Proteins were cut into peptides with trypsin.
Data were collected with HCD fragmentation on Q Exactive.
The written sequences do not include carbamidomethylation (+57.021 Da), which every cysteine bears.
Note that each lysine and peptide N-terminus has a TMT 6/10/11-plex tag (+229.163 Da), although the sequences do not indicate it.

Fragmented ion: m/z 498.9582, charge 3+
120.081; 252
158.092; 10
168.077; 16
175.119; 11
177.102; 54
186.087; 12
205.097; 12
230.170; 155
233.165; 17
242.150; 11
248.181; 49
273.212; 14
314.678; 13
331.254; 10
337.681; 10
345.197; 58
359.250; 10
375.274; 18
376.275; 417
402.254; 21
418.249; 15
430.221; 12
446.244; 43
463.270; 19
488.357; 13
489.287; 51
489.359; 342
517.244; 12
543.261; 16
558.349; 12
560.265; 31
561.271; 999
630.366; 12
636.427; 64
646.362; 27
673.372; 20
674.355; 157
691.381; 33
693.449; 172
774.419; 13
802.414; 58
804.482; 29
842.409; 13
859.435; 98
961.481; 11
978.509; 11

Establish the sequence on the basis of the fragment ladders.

From precursor m/z 498.9582 and charge 3+, the neutral mass comes to 1493.853 Da.

y ions: C-terminus first, starting mass water plus a proton (19.018):
y1 376.275: +357.257 = K(+229.16)
y2 489.359: +113.084 = L/I
y3 636.427: +147.068 = F
y4 693.449: +57.022 = G
Last y ion to MH+: 801.41 = a gap of unknown composition

Reading from the N-terminal end, the b series starts at a proton (1.007):
b1 345.197: +344.190 = D with the terminal +229.16
b2 446.244: +101.047 = T
b3 561.271: +115.027 = D
b4 674.355: +113.084 = L/I
b5 802.414: +128.059 = Q
b6 859.435: +57.021 = G
Step from the last b ion to MH+ less water: 617.41 = a gap of unknown composition

Matched peptide: DTDIQGFLK. Calculated mass: 1493.850 Da. The mass differences alone cannot distinguish L from I.

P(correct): 99%
Labelled peaks: 376.275 y1, 489.359 y2, 636.427 y3, 693.449 y4, 345.197 b1, 446.244 b2, 561.271 b3, 674.355 b4, 802.414 b5, 859.435 b6, 359.250 y1-NH3, 804.482 y5-NH3, 543.261 b3-H2O, 842.409 b6-NH3, 418.249 a2, 646.362 a4, 774.419 a5, 158.092 int(QG-CO), 177.102 int(GF-CO), 186.087 int(QG), 205.097 int(GF), 242.150 int(IQ), 120.081 imm F, 230.170 tag ion